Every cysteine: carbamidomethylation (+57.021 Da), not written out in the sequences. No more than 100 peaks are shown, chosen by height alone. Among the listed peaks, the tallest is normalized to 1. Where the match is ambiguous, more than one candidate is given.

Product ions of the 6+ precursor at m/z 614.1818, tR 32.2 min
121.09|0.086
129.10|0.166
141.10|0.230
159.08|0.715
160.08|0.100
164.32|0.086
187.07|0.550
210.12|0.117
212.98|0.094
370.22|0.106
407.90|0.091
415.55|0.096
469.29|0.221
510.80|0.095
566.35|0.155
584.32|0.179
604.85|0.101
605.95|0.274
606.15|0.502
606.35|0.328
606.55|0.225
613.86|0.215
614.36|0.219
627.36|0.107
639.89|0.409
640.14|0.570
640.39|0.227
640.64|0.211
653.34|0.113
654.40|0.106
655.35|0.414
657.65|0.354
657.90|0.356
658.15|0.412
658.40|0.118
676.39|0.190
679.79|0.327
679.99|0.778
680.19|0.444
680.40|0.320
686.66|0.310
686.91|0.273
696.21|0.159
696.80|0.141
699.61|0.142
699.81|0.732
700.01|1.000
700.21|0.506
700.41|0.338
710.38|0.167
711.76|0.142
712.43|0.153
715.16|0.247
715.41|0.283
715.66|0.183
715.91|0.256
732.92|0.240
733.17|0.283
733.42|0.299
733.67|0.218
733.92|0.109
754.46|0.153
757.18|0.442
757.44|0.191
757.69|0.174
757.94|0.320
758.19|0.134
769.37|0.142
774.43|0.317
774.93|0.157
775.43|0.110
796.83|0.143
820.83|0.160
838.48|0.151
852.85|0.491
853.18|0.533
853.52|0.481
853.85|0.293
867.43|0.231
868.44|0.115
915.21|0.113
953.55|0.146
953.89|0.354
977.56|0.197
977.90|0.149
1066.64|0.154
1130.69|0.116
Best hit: DAVARAAPADDAPAKKKLSKKKLARQKEKMMRE (0.90)
PTMs: none
Theoretical neutral mass: 3679.0502 Da
Intensity explained: 24%
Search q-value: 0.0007
Taxon: Trichoplusia ni
Precursor neutral mass: 3679.047 Da
Ion assignments: a2 (159.08), a2 13C (160.08), b2 (187.07), b6 (584.32), a7 (627.36), b7 (655.35), y11^2 (710.38), b21^3 (711.76), b22^3 (754.46), y12^2 (774.43), y12^2 13C (774.93), y12^2 13C2 (775.43), y19^3 (796.83), y13^2 (838.48), y21^3 (852.85), y21^3 13C (853.18), y21^3 13C2 (853.52), y21^3 13C3 (853.85), y17^2 (1066.64), y18^2 (1130.69)

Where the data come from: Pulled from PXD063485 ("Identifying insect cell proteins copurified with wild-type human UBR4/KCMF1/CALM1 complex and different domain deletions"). organism=Trichoplusia ni. Recorded for this sample: strain: High Five cells; material: purified recombinant human UBR4/KCMF1/CALM1 complex with copurified insect proteins; extract: HisTrap affinity and size-exclusion purification. Proteins were subjected to digestion with Asp-N. Instrument: Orbitrap Exploris 480, HCD.